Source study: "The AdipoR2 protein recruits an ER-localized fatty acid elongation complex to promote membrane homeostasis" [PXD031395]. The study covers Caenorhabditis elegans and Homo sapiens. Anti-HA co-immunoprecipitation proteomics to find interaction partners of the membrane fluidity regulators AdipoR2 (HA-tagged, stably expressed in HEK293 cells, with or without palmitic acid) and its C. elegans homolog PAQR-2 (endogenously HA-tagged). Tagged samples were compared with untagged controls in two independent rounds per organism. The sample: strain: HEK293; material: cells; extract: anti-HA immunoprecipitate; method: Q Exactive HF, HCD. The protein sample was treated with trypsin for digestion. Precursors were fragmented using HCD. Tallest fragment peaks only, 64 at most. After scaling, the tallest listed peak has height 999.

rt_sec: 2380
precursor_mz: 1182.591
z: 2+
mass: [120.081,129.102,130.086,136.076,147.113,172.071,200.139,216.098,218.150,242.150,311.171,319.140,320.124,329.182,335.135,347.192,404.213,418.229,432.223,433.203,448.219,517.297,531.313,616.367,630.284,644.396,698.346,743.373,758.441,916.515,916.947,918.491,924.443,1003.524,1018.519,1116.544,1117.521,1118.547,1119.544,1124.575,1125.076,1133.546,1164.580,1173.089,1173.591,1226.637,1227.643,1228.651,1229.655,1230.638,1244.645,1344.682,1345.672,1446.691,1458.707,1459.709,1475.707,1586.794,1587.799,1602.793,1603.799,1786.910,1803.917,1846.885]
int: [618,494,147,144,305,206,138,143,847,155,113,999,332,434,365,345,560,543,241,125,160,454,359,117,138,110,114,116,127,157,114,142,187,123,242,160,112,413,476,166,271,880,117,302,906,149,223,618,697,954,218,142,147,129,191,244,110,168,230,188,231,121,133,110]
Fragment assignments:
y(1) +K 147.113
y(2) +A 218.150
y(3) +E 347.192
y(4) +G 404.213
y(5) +L 517.297
y(6) +V 616.367
y(9) +STN 918.491
b(2) +NG 172.071
b(3) +F 319.140
b(4) +I 432.223
b(9) 1003.524
b(10) +D 1118.547
b(13) +P(ox)SQ 1446.691
b(17)++ 924.443
y(1)-H2O 129.102
y(1)-NH3 130.086
y(2)-H2O 200.139
y(3)-H2O 329.182
y(11)-NH3 1116.544
b(6)-NH3 630.284
b(7)-NH3 743.373
precursor-H2O++ 1173.591
int. QS 216.098
int. IQ 242.150
immonium F 120.081
b(10) M+1 1119.544
Candidate peptides:
  NGFIQSLKDDP(ox)SQSTNVLGEAK: tentative
Observed mass: 2363.167 Da